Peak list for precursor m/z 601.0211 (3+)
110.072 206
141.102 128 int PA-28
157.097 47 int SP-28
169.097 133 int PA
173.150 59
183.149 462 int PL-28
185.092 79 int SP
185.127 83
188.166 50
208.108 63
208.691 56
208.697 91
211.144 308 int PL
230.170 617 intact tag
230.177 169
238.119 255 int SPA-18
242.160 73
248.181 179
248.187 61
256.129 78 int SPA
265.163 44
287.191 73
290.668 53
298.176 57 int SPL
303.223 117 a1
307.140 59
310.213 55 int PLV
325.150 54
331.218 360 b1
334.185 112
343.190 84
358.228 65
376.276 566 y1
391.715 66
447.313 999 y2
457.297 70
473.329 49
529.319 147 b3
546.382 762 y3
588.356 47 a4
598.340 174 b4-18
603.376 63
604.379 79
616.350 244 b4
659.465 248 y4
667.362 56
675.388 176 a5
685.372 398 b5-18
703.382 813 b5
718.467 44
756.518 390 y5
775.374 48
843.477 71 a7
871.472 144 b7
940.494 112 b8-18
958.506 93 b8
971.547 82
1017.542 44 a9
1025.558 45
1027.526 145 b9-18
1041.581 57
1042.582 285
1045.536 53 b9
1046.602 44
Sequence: [TMT6plex]-TPTSSPASSPLVAK[TMT6plex]
Reliability: secure
Molecular formula: C74[13C]8H139N17[15N]2O25 | Monoisotopic mass: 1800.0399 Da | Mass error: +0.9 ppm | Intensity explained: 76% | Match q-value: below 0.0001 | Order taken from the database: P2-T3, P6-A7

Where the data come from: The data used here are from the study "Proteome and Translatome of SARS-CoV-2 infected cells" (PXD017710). Origin (species): Homo sapiens. Human cells were infected with SARS-CoV-2 and their proteome and translatome were profiled at 2, 6, 10 and 24 hours after infection. Samples were multiplexed with TMT labelling, with a bridge channel of control sample, and the pooled multiplex was fractionated by high-pH reversed-phase chromatography. The sample: run type: fraction series; material: cells; fraction: 6. Digestion: trypsin. Instrument: Q Exactive HF (fragmentation by HCD).